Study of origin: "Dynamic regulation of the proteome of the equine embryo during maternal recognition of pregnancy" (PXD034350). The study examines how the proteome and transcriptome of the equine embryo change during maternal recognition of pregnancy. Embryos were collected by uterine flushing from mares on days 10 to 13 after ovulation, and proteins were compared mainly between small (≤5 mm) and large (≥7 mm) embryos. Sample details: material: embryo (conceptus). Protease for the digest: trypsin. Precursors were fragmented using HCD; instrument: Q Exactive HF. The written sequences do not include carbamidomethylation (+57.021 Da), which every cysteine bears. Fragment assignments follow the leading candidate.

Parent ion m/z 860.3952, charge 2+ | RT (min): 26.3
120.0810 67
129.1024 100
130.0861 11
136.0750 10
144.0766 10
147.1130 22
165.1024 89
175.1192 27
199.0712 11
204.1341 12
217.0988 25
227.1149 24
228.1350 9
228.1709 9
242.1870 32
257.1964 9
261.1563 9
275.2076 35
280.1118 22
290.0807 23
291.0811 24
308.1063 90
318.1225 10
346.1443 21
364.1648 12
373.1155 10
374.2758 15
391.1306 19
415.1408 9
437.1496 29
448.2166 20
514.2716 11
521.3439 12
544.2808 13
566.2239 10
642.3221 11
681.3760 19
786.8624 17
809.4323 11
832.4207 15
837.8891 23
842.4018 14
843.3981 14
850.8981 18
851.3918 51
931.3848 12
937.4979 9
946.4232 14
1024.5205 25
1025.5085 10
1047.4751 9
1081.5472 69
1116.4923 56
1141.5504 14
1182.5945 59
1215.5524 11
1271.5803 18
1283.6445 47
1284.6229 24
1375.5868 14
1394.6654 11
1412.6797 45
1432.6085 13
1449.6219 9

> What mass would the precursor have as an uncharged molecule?
The calculation (m/z − 1.00728) × 2 returns 1718.776 Da.

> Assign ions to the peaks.
147.11  y1 +K
275.21  y2 +K
374.28  y3 +V
521.34  y4 +F
681.38  y5 +C
809.43  y6 +Q
937.50  y7 +Q
1024.52  y8 +S
1081.55  y9 +G
1182.59  y10 +T
1283.64  y11 +T
642.32  y11^2
1412.68  y12 +E
786.86  y13^2 +C
308.11  b2 +FC
437.15  b3 +E
129.10  y1-18
130.09  y1-17
257.20  y2-18
1394.67  y12-18
280.11  a2
851.39  precursor-18^2
228.17  internal-VK
290.08  internal-CE
373.12  internal-CET-18
391.13  internal-CET
120.08  imm(F)

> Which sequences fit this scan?
- FCETTGSQQCFVKK [99%]